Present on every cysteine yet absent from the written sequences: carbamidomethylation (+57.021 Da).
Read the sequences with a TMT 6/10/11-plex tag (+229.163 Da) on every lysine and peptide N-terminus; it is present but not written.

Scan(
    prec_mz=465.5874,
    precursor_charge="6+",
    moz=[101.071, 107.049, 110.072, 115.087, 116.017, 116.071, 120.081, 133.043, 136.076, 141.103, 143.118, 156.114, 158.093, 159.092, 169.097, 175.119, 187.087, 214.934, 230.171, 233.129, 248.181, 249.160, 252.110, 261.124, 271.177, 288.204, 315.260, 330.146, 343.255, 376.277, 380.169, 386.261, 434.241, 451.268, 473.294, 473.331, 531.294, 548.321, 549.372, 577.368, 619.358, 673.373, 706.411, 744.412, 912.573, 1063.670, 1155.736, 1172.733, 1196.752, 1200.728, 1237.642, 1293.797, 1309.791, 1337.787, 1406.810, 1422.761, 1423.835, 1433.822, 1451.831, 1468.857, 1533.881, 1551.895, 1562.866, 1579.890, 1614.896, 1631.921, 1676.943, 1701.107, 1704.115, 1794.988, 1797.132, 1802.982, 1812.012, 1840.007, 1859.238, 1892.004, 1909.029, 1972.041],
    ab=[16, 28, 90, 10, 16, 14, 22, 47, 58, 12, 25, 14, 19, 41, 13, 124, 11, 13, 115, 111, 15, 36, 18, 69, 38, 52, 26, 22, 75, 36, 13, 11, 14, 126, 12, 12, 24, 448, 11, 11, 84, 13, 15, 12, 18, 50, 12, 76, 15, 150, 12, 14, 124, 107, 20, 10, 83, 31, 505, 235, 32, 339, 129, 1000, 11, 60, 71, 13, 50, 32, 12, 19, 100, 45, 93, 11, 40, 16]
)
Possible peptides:
1) LPHEKHHNQPYCGIAPYIR | firm, 99%
Molecular formula: C121[13C]8H196N34[15N]2O31S
Error: +0.4 ppm
Matched intensity: 80%
Cleavages seen: 15 of 18
Protein match: U1 small nuclear ribonucleoprotein 70 kDa (SNRNP70, P08621)
Protein's organism: Homo sapiens
Measured neutral mass: 2787.481 Da
What each peak is: immonium Q at 101.071; immonium H at 110.072; immonium C(cam) at 133.043; immonium Y at 136.076; AP-CO internal at 141.103; y(1)-NH3 at 158.093; AP internal at 169.097; y(1) at 175.119; cleaved tag at 230.171; PY-CO internal at 233.129; HN internal at 252.110; PY internal at 261.124; y(2)-NH3 at 271.177; y(2) at 288.204; a(1) at 315.260; b(1) at 343.255; HNQ internal at 380.169; y(3)-NH3 at 434.241; y(3) at 451.268; y(4)-NH3 at 531.294; y(4) at 548.321; a(3) at 549.372; b(3) at 577.368; y(5) at 619.358; b(4) at 706.411; b(5) at 1063.670; a(6) at 1172.733; b(6) at 1200.728; a(7) at 1309.791; b(7) at 1337.787; a(8) at 1423.835; b(8)-H2O at 1433.822; b(8) at 1451.831; a(9) at 1551.895; b(9)-NH3 at 1562.866; b(9) at 1579.890; b(10) at 1676.943; a(11) at 1812.012; b(11) at 1840.007

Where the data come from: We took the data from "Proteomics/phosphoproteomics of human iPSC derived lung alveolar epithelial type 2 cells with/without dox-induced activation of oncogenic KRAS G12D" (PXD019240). Source species: Homo sapiens. Proteins were subjected to digestion with trypsin. Acquired on Q Exactive HF-X. Processing: isotope clusters collapsed and converted to charge 1; other peaks left as measured.